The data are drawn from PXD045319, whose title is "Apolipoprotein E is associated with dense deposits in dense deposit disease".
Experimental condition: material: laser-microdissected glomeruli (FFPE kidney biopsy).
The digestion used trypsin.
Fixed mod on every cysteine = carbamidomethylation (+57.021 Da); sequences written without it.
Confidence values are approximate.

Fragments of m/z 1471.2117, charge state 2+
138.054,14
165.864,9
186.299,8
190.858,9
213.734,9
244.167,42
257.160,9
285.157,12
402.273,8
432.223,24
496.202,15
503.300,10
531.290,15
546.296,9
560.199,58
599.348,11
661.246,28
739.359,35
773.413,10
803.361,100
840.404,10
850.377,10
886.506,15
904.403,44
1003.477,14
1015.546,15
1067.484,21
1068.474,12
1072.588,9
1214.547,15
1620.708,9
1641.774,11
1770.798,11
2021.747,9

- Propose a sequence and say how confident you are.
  {"VFQGVLELEGVEGQELFYTPEM(+15.99)ADPK": "almost certain"}

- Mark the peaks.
  244.167 is y2, 285.157 is internal-QGV, 432.223 is b4, 503.300 is a5, 531.290 is b5, 560.199 is internal-PEM(+15.99)AD, 739.359 is y7-CH4SO, 773.413 is b7, 803.361 is y7, 886.506 is b8, 904.403 is y8, 1003.477 is y9-CH4SO, 1015.546 is b9, 1067.484 is y9, 1072.588 is b10, 1214.547 is y10, 1641.774 is y14, 1770.798 is y15

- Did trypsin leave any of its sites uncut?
  The peptide contains none.

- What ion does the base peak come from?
  The ion at m/z 803.361 is y7, corresponding to the last 7 residues (PEMADPK), charge 1+.